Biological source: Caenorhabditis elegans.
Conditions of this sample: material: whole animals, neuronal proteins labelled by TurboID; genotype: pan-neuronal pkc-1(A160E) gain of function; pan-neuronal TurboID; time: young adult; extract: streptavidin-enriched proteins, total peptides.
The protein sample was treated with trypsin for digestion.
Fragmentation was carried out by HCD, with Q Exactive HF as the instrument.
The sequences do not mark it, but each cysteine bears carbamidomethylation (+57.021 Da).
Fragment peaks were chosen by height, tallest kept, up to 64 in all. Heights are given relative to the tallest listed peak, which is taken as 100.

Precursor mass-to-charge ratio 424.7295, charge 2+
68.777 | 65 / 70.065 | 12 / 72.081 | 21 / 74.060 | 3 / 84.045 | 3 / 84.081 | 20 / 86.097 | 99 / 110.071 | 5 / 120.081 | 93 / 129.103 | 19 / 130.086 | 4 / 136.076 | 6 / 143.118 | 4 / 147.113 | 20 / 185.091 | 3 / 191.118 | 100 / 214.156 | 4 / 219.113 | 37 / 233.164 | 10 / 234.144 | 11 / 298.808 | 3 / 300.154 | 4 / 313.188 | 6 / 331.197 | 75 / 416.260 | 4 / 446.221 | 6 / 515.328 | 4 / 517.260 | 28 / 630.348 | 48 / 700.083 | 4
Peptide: AFIADPSK
Match probability: 0.99
Formula: C39H61N9O12
Share of listed intensity explained: 81%
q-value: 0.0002
Protein: Large ribosomal subunit protein uL10 (rplp-0, Q93572)
Position in protein: 267-274
Taxon: Caenorhabditis elegans
Order not fixed by the main ion series: A1-F2
Peak annotations: a2+ 191.118; imm. L/I 86.097; imm. F 120.081; y3+ 331.197; y6+ 630.348; b2+ 219.113; y5+ 517.260; imm. K-NH3 84.081; y1+ 147.113; y1-H2O+ 129.103; imm. P 70.065; y2+ 234.144; y3-H2O+ 313.188; y4+ 446.221; y1-NH3+ 130.086; int(IAD) 300.154; int(PS) 185.091